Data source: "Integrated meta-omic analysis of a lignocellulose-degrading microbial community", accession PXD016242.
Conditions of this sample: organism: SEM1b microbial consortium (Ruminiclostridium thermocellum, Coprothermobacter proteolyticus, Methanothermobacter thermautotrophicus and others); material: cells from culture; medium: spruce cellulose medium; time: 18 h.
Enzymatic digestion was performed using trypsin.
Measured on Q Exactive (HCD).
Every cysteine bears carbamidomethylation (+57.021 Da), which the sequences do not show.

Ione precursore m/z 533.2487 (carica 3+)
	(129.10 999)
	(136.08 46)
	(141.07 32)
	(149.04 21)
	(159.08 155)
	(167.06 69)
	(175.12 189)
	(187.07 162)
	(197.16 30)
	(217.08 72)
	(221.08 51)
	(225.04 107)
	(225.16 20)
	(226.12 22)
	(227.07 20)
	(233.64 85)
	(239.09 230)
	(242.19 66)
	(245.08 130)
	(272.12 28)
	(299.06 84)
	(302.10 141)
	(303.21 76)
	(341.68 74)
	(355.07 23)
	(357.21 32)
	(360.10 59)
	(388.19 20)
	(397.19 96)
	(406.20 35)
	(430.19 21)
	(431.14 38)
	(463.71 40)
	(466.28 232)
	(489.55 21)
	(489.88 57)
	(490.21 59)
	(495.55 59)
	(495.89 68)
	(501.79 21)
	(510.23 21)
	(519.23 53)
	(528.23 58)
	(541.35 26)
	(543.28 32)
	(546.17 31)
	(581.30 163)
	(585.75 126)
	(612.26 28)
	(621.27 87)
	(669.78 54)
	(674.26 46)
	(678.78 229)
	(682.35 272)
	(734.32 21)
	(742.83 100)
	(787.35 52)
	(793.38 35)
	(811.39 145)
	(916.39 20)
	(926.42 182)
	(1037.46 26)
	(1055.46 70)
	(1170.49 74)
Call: LKDADEDETDYKR (prob. 0.99)
Modified residues: none | Molecular formula: C66H104N18O28 | Calculated monoisotopic mass: 1596.7267 Da | Mass error: -1.5 ppm | Intensity explained: 65% | Bonds covered: 12 of 12 | Measured neutral mass: 1596.724 Da | Residues whose order the peaks leave open: none
Fragment ions: 136.08 (immonium Y); 159.08 (internal DA-CO); 175.12 (y1); 187.07 (internal DA); 217.08 (internal TD); 225.16 (b2-NH3); 227.07 (internal DE-H2O); 233.64 (y3++); 242.19 (b2); 245.08 (internal DE); 302.10 (internal DAD); 303.21 (y2); 341.68 (y5++); 357.21 (b3); 360.10 (internal DED); 397.19 (y6-H2O++); 406.20 (y6++); 430.19 (internal KDAD); 431.14 (internal DADE); 463.71 (y7++); 466.28 (y3); 495.55 (y12+++); 495.89 (y12+++ isotope); 519.23 (y8-H2O++); 528.23 (y8++); 543.28 (b5); 581.30 (y4); 585.75 (y9++); 612.26 (y10-H2O++); 621.27 (y10++); 669.78 (y11-H2O++); 678.78 (y11++); 682.35 (y5); 742.83 (y12++); 787.35 (b7); 793.38 (y6-H2O); 811.39 (y6); 916.39 (b8); 926.42 (y7); 1037.46 (y8-H2O); 1055.46 (y8); 1170.49 (y9)